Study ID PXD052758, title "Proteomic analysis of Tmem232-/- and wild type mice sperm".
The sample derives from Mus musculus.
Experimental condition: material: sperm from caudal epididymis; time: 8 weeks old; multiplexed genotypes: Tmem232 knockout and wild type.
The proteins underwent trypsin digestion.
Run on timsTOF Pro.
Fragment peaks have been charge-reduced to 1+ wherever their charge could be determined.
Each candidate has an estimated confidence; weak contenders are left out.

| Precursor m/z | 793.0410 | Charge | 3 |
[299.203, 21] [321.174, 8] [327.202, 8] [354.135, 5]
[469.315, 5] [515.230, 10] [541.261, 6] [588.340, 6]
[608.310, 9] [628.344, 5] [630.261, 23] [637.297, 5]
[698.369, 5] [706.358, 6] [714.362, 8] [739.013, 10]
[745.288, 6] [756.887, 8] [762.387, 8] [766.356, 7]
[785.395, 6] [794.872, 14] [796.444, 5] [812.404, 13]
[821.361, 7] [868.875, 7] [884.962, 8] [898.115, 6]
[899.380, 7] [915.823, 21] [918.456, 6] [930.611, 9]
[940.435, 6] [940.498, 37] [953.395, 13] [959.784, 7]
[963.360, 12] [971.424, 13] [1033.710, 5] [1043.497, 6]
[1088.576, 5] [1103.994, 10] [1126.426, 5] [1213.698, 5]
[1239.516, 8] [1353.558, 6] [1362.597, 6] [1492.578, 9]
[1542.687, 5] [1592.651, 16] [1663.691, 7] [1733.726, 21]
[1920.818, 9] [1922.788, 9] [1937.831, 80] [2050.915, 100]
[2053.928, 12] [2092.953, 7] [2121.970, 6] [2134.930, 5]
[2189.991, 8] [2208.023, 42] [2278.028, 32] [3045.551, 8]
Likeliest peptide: VAGVLGFAATHNLYSMDDC(cam)AHK (high)
Mods: carbamidomethylation on C19 | Chemical formula: C103H157N29O32S2 | Theoretical neutral mass: 2376.0991 Da | Mass error: +0.9 ppm | Bonds covered: 12 of 21 | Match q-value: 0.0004 | Protein's organism: Mus musculus
Peak annotations: {"327.202": "b4", "515.230": "y4", "630.261": "y5", "745.288": "y6", "963.360": "y8", "1103.994": "y20²⁺", "1126.426": "y9", "1239.516": "y10", "1353.558": "y11", "1733.726": "y15", "1920.818": "y17-NH3", "1937.831": "y17", "2050.915": "y18", "2189.991": "y20-NH3", "2278.028": "y21"}